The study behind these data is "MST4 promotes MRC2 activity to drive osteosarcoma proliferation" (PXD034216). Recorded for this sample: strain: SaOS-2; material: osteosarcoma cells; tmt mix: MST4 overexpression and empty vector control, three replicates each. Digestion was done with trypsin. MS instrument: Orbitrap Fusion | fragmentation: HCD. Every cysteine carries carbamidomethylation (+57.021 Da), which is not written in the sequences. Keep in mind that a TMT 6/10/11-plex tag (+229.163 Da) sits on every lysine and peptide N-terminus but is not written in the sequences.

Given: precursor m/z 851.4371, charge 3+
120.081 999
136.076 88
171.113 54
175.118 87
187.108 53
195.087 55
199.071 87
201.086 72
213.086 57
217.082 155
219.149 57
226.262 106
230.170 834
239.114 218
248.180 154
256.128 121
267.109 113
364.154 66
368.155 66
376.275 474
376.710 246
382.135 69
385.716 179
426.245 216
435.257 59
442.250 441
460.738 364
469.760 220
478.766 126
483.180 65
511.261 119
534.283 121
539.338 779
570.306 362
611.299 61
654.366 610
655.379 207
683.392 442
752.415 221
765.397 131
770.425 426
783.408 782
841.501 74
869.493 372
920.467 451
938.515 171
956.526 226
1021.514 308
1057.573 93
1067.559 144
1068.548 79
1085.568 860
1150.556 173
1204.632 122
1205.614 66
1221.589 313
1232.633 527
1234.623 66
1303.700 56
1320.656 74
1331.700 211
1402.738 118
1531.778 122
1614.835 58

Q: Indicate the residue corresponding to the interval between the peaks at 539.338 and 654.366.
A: A gap of 115.028 fits aspartate (D), residue mass 115.027.

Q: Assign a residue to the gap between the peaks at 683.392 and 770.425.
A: A gap of 87.033 fits serine (S), residue mass 87.032.

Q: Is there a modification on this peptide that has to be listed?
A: No reportable modification.

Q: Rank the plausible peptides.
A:
  PDQISVSEFVAETHEDYK - firm, 99%

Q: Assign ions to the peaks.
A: Imm-F (120.081), b8 (1085.568), whole tag (230.170), y4 (783.408), y2 (539.338), y3 (654.366), b9 (1232.633), y1 (376.275), y5 (920.467), b4 (683.392), b2 (442.250), b5 (770.425), b6 (869.493), y5^2+ (460.738), b3 (570.306), y8 (1221.589), y6 (1021.514), b7 (956.526), b5-H2O (752.415), internal TH (239.114), b10 (1331.700), y7 (1150.556), b7-H2O (938.515), internal SE (217.082), b8-H2O (1067.559), y4-H2O (765.397), b12 (1531.778), a9 (1204.632), y6^2+ (511.261), b11 (1402.738), internal HE (267.109), a8 (1057.573), Imm-Y (136.076), internal SE-H2O (199.071), b8-NH3 (1068.548), a6 (841.501), y9 (1320.656), internal AE (201.086), internal HED (382.135), internal ETH (368.155), internal THED (483.180), y8^2+ (611.299), a10 (1303.700), internal VA (171.113), internal SV (187.108)

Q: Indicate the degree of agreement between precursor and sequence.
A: The computed m/z is 851.4355; the error is therefore +1.8 ppm.